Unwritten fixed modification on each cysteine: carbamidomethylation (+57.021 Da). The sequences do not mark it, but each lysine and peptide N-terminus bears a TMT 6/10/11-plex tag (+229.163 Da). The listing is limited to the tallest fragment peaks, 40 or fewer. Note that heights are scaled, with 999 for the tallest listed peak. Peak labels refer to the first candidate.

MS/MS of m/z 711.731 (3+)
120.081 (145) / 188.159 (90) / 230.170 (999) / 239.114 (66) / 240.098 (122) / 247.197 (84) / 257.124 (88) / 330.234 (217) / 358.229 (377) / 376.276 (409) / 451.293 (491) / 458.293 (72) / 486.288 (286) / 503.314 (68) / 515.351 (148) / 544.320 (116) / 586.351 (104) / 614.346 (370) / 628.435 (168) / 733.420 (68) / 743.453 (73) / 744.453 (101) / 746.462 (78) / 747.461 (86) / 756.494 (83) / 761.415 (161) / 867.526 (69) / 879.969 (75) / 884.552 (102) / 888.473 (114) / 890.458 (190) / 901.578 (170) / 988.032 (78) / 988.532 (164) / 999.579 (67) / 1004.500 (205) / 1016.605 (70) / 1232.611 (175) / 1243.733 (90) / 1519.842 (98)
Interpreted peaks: tag ion (230.17); y5 2+ (451.29); y1 (376.28); b1 (358.23); b3 (614.35); b2 (486.29); a1 (330.23); b6 (1004.50); b5 (890.46); b8 (1232.61); y5 (901.58); y3-NH3 (628.44); b4 (761.42); y2-NH3 (515.35); F immonium (120.08); a3 (586.35); y5-NH3 (884.55); y10 (1519.84); y8 (1243.73); QQ internal (257.12); y4-NH3 (756.49); y12-NH3 2+ (879.97); a2 (458.29); y6 (1016.61); a4 (733.42); y6-NH3 (999.58)
Potential peptides:
- QQQFENLDQQLRK - secure, 99%
Mods: only the fixed ones; Elemental formula: C87[13C]8H155N25[15N]2O28; Theoretical neutral mass: 2132.1744 Da; Intensity explained: 81%; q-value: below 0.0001; Source protein: Sorting nexin-2 (Snx2, Q9CWK8); Residues: 310-322; Observed mass: 2132.171 Da; Stretches of unproven order: Q9-R12

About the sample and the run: Sample: Mus musculus. Conditions of this sample: strain: C57BL/6J background; material: hippocampus; time: postnatal day 20; extract: total proteome (phospho-enrichment flow-through), high-pH reversed-phase fraction; tmt mix: 5 control and 5 Ndr1/2 double knockout hippocampi; fraction: high-pH fraction 4. Peptides were generated by digestion with trypsin. Peptides were fragmented with HCD and the spectra were recorded on Orbitrap Eclipse.